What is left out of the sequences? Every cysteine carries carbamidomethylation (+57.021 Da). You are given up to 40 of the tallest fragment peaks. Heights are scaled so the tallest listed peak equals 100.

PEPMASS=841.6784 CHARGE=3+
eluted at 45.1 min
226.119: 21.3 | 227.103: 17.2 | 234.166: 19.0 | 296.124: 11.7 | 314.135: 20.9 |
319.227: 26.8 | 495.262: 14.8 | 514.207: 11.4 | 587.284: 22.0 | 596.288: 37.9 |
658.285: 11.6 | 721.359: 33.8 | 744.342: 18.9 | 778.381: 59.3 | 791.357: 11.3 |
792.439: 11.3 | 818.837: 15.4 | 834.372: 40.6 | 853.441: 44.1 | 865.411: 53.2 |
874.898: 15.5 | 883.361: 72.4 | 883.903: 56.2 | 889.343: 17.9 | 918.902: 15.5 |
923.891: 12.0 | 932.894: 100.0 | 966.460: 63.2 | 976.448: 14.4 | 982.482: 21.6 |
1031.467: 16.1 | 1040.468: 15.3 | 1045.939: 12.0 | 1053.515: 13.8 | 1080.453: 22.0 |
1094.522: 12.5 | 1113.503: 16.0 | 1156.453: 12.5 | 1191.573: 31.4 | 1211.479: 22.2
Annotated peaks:
234.166 b2+
319.227 y3+
514.207 b9-H3PO4++
658.285 b5+
853.441 y8+
982.482 y9+
1053.515 y10+
1156.453 b10-H3PO4+
ID: R(+6.02)AS(+79.97)WAS(+79.97)ENGETDAEGTQM(+15.99)TPAK(+4.03)
Posterior probability: 90%
Modifications: a heavy SILAC label on R1, phosphorylation on S3, phosphorylation on S6, oxidation on M18 and a SILAC label on K22
Molecular formula: C89[13C]6H147[2H]4N29O45P2S
Precursor mass error: +2.6 ppm
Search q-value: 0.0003
Species: Homo sapiens
Neutral mass: 2522.013 Da
Order not shown by the fragments: R1-A2, S3-A5, S6-D12, G15-T19, P20-K22

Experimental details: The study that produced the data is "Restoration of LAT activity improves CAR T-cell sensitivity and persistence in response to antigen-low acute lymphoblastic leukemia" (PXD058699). The sample was taken from Homo sapiens. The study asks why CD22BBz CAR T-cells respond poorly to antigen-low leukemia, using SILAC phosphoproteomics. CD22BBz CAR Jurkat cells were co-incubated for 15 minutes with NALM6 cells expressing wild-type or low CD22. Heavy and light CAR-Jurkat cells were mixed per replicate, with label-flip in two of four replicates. Recorded for this sample: strain: Jurkat (CD22BBz CAR clone) co-incubated with NALM6; material: cells; time: 15 min co-incubation; extract: phosphopeptides (TiO2 and Fe-NTA enrichment); fraction: high pH fraction 5. Digestion of the proteins employed trypsin. The fragmentation method was HCD, and the measurements were made on Q Exactive HF-X.